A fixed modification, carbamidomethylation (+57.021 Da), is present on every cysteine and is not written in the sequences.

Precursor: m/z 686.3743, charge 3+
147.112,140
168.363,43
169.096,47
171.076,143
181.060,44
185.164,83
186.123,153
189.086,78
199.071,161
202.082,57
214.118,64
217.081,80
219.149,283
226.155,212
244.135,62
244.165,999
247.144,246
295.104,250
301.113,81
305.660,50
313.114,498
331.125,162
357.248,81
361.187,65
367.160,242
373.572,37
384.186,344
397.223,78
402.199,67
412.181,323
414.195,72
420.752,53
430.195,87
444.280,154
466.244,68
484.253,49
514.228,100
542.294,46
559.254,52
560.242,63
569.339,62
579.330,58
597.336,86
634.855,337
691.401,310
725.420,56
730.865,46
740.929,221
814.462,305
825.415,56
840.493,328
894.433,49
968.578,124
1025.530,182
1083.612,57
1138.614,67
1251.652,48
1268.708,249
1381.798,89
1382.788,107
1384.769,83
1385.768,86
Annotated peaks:
* 147.112 = y1
* 186.123 = NV-CO internal
* 189.086 = a2
* 199.071 = b2-H2O
* 202.082 = SN internal
* 214.118 = NV internal
* 217.081 = b2
* 219.149 = VF-CO internal
* 226.155 = y2-H2O
* 244.165 = y2
* 247.144 = VF internal
* 301.113 = GQD internal
* 313.114 = b3-H2O
* 331.125 = b3
* 357.248 = y3
* 361.187 = NVF internal
* 397.223 = PWI internal
* 402.199 = a4
* 412.181 = b4-H2O
* 414.195 = IGQD internal
* 420.752 = y7++
* 430.195 = b4
* 444.280 = y4
* 484.253 = PWIS internal
* 559.254 = b5-H2O
* 560.242 = b5-NH3
* 597.336 = y10-H2O++
* 634.855 = y11++
* 691.401 = y12++
* 725.420 = y6-H2O
* 740.929 = y13++
* 814.462 = y14++
* 840.493 = y7
* 968.578 = y8
* 1083.612 = y9
* 1251.652 = y11-NH3
* 1268.708 = y11
* 1381.798 = y12
Proposed sequence: ESNVFVIGQDKPWISLPK
Match confidence: secure
Alternatives: none in contention
Modified residues: none | Molecular formula: C96H149N23O27 | Backbone bonds with an ion: 13 of 17 | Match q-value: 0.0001 | Protein match: 40S ribosomal protein S4 (ASPBRDRAFT_51000, A0A1L9V2R0) | Position in protein: 222-239

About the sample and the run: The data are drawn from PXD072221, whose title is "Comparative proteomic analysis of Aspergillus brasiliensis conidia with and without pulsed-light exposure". The sample under study is from Aspergillus brasiliensis CBS 101740. Cleaved with trypsin. Instrument of acquisition: Q Exactive HF.